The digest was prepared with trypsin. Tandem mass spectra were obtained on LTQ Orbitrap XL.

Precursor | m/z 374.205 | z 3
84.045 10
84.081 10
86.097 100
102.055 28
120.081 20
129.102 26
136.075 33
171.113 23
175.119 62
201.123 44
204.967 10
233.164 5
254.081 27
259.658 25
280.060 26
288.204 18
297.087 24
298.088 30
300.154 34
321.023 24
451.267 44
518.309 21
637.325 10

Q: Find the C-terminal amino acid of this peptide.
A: Arginine (R)

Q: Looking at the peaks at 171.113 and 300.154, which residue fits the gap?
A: With a residue mass of 129.043, glutamate (E) matches the gap of 129.041.

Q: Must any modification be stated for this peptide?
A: No modifications to list.

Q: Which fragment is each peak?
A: y1 175.12; y2 288.20; y3 451.27; y5 637.33; b2 171.11; b3 300.15; immonium E-H2O 84.05; immonium L/I 86.10; immonium E 102.06; immonium Y 136.08

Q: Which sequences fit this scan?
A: VAEIAGEYLR - 99%

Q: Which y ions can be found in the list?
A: y1, y2, y3 and y5.

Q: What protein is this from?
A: Single-stranded DNA-binding protein (ssb, Q88QK5), residues 63 to 72.